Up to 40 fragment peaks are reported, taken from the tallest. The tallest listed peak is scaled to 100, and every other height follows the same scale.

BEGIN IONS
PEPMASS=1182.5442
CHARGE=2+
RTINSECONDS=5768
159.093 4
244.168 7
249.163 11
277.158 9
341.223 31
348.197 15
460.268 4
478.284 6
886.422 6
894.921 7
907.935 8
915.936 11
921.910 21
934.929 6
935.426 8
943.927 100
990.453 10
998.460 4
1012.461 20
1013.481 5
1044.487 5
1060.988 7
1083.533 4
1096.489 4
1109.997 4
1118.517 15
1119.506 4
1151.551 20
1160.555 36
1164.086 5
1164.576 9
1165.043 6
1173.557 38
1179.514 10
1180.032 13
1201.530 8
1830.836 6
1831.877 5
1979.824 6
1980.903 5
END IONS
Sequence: YIAWPLQGWQATFGGGDHPPK + a calcium ion in place of two protons (+37.947 Da) (site open)
ID confidence: 40%
Alternative assignments: n/a
Fragment assignments: y2+ (244.168), y3+ (341.223), y4+ (478.284), y17+ (1830.836), y17++ (915.936), y19++ (1044.487), b2+ (277.158), b3+ (348.197), b18++ (1012.461), b19++ (1060.988), a2+ (249.163), precursor-H2O++ (1173.557), immonium W (159.093)

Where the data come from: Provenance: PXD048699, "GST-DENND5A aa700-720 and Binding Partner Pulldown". The sample was sourced from Rattus norvegicus. Affinity pull-down from embryonic rat brain lysate using a GST-fusion of a DENND5A fragment (amino acids 700-720) to identify its binding partners, such as MUPP1 and PALS1. The sample was digested using trypsin. What were the spectra measured on? Orbitrap Fusion.